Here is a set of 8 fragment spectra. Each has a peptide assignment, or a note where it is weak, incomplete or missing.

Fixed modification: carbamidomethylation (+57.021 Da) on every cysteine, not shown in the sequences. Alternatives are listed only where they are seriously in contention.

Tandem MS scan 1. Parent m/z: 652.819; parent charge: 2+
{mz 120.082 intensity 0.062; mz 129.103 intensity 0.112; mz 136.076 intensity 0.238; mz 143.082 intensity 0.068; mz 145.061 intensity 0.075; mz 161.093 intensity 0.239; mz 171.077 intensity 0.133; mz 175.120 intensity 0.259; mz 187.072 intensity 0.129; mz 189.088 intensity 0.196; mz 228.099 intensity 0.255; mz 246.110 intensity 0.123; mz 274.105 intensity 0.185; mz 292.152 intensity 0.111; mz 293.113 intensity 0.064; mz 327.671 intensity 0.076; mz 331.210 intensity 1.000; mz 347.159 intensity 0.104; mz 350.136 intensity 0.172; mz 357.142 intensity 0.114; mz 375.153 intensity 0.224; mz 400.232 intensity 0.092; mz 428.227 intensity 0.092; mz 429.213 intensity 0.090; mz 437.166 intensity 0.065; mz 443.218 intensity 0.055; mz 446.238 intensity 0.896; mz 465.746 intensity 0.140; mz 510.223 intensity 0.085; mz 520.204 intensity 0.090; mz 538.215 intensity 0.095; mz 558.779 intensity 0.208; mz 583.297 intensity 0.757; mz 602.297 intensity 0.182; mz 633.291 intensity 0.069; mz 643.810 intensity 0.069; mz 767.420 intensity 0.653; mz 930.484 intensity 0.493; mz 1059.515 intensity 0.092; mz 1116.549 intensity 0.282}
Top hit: no confident match

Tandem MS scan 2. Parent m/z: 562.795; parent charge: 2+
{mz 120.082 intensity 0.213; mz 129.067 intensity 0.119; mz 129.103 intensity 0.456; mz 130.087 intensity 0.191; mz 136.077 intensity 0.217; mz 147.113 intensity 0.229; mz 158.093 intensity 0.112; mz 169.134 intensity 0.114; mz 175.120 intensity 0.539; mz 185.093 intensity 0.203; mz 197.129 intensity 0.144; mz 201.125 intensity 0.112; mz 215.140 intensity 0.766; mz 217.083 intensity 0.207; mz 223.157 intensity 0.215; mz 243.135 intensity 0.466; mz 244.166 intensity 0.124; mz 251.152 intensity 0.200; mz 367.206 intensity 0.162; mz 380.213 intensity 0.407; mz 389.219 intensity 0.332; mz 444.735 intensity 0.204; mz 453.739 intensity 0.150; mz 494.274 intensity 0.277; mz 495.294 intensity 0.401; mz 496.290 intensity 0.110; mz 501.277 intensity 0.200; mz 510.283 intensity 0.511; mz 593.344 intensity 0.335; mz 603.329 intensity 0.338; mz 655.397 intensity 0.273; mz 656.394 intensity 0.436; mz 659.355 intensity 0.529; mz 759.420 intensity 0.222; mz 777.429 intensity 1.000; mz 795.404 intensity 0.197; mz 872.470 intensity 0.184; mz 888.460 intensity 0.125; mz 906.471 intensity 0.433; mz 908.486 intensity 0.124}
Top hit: unknown

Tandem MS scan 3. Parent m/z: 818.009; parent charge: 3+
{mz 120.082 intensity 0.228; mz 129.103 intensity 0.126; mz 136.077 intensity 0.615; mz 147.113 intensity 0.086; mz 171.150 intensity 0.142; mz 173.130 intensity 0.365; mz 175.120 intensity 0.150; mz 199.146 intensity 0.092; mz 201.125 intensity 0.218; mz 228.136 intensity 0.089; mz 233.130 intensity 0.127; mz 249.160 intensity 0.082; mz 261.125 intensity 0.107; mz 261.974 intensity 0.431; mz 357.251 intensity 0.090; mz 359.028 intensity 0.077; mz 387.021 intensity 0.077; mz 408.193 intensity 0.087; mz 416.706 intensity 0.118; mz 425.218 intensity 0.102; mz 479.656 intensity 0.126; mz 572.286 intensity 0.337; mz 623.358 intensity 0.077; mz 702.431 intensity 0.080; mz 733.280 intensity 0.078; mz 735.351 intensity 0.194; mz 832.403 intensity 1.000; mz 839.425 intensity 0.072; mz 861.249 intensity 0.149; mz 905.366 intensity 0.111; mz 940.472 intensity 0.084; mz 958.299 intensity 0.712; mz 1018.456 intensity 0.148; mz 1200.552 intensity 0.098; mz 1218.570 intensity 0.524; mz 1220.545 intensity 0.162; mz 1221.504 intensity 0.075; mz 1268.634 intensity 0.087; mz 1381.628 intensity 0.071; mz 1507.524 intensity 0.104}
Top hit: no confident match

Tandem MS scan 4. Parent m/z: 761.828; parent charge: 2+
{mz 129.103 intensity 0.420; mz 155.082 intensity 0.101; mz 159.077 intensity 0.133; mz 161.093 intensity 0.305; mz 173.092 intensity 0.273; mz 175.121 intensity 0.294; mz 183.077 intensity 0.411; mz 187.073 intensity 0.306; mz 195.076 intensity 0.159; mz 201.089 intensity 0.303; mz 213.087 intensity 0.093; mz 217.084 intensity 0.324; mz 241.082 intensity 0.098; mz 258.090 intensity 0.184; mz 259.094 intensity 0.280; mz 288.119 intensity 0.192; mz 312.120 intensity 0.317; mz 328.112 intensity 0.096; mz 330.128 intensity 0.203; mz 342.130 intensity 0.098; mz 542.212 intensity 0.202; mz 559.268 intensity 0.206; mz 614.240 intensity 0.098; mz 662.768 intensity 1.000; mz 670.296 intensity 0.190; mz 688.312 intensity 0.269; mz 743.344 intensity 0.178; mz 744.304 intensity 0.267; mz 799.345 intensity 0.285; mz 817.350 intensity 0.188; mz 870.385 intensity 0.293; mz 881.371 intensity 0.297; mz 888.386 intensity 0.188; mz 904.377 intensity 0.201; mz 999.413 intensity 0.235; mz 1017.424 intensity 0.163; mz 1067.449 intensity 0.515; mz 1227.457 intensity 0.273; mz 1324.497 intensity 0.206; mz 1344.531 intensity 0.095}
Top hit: unidentified

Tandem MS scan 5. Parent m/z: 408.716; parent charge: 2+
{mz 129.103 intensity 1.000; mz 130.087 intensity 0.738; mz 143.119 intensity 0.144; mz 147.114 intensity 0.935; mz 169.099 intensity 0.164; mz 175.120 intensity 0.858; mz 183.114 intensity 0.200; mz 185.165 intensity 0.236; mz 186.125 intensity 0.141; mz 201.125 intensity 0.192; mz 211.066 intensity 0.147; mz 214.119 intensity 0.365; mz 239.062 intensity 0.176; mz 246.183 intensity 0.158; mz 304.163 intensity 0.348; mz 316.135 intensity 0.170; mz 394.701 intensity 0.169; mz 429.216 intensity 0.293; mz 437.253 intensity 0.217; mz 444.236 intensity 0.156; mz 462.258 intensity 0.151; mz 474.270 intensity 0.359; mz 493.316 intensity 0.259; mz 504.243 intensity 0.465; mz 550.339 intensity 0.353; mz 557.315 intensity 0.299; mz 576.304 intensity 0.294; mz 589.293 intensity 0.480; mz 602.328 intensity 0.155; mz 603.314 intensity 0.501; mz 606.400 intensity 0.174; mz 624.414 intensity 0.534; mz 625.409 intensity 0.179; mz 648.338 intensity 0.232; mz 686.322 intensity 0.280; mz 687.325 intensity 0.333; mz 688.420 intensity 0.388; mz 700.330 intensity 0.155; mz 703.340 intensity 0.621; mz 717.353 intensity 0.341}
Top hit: VNVAEER - 90%
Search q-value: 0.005
Annotated peaks:
y1	175.120
a2	186.125
b2	214.119
y2	304.163
y4	504.243
y5	603.314
y6-NH3	700.330
y6	717.353

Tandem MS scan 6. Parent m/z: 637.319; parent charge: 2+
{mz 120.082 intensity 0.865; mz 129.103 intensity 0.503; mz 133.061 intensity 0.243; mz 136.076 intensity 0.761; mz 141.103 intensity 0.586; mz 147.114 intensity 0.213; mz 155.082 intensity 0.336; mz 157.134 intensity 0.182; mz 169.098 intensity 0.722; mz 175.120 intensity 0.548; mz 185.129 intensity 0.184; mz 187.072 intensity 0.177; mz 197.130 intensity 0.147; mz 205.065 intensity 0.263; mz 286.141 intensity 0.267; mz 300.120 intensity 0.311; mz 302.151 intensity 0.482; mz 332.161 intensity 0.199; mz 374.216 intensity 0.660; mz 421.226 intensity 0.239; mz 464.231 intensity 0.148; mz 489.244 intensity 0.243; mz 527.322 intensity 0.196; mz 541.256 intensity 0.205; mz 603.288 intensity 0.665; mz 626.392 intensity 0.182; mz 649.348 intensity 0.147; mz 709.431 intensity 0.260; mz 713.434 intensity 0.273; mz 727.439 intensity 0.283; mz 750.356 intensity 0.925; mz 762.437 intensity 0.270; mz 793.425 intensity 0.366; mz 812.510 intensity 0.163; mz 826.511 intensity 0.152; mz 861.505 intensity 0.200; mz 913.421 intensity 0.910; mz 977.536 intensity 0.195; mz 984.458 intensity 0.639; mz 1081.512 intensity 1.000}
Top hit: GM[Oxidation]IYPSFSSIR - 30%
Annotated peaks:
F immonium	120.082
Y immonium	136.076
y1	175.120
b2	205.065
internal PSF	332.161
y7	793.425
b10-H2O	1081.512

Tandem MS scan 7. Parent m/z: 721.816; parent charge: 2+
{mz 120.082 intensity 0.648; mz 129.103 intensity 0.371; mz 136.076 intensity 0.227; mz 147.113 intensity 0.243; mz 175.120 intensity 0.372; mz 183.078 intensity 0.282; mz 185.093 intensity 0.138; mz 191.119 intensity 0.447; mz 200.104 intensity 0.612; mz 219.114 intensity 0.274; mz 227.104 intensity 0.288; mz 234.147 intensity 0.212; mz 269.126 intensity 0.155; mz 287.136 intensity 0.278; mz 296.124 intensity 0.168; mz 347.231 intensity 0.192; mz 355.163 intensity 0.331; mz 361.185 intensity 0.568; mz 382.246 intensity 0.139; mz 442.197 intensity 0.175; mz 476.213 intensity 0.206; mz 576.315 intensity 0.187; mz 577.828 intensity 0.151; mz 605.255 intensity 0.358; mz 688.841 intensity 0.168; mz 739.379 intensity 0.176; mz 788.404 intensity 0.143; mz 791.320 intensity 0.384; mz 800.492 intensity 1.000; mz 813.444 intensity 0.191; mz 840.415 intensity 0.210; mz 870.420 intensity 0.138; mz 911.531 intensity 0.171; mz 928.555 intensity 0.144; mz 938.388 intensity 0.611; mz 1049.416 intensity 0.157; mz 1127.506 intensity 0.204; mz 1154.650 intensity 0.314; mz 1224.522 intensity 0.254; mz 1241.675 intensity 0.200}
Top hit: none found

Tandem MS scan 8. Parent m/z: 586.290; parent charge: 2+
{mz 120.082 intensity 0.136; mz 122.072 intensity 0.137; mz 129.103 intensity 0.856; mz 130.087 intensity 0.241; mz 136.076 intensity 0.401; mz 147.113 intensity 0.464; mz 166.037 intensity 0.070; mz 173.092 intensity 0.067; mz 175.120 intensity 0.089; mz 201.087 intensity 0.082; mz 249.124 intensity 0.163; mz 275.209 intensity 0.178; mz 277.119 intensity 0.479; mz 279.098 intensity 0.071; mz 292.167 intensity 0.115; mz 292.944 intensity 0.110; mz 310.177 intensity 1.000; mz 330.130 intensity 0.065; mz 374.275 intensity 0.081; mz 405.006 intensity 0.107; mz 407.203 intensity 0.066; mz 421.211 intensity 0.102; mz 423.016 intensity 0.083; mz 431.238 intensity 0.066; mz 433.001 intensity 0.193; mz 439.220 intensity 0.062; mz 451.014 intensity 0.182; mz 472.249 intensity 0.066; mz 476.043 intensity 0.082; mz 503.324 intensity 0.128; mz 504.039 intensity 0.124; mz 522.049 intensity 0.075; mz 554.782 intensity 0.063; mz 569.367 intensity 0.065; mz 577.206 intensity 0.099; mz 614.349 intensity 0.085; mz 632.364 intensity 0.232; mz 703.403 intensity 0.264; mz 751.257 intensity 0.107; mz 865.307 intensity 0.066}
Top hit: unassigned

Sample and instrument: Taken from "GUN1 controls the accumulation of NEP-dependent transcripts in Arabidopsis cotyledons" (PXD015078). The sample analysed here came from Arabidopsis thaliana. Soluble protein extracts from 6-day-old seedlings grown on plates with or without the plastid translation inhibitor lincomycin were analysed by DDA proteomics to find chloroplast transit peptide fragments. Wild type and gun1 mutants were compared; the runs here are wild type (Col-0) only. Proteins were proteolysed with trypsin. Analysis was carried out on Q Exactive.